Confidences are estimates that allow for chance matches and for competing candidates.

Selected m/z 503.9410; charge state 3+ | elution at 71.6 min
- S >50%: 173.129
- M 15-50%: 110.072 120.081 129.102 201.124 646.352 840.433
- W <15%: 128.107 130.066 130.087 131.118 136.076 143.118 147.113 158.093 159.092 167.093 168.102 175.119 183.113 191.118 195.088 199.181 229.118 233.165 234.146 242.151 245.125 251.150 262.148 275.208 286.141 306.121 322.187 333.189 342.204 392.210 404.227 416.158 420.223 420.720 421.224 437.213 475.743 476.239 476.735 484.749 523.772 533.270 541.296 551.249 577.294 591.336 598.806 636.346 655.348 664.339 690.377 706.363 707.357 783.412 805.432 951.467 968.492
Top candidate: SLLDLQGHLEAASR
Confidence in the match: 0.99
Mods: none; Molecular formula: C64H108N20O22; Theoretical neutral mass: 1508.7947 Da; Matched intensity: 67%; Bonds covered: 12 of 13; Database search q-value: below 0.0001; Organism: Felis catus
Ions assigned: y1 (175.119), y2 (262.148), y3 (333.189), y4 (404.227), y5 (533.270), y6 (646.352), y7 (783.412), y7^2+ (392.210), y8 (840.433), y8^2+ (420.720), y9 (968.492), y9^2+ (484.749), y10^2+ (541.296), y11^2+ (598.806), y12^2+ (655.348), b2 (201.124), y1-NH3 (158.093), y2-NH3 (245.125), y9-NH3 (951.467), y9-H2O^2+ (475.743), y9-NH3^2+ (476.239), b2-H2O (183.113), a2 (173.129), int. GH-CO (167.093), int. GH (195.088), int. LD (229.118), int. LQ (242.151), int. HL (251.150), int. LLD (342.204), int. GHLE (437.213), immonium H (110.072)

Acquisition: The sample comes from Felis catus. Sample conditions: material: brain tissue; health: healthy. Protease used: trypsin. Measured on Q Exactive HF (HCD).